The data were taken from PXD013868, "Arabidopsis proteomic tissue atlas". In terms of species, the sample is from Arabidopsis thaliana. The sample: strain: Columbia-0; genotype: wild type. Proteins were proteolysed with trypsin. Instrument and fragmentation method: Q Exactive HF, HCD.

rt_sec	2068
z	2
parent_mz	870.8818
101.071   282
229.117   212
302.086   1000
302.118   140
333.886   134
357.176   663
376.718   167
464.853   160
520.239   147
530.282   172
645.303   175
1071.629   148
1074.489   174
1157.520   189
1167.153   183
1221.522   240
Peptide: VEQYM[Oxidation]DSGAVDM[Oxidation]VHK [0.90]
Elemental formula: C72H113N19O27S2
Theoretical neutral mass: 1739.7495 Da
Explained intensity: 54%
Bonds covered: 6 of 14
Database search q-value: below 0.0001
Observed mass: 1739.749 Da
Identified fragments: {"101.07": "imm Q", "229.12": "b2", "357.18": "b3", "520.24": "b4", "530.28": "y4", "645.30": "y5", "1074.49": "y10", "1157.52": "y11-CH4SO", "1221.52": "y11"}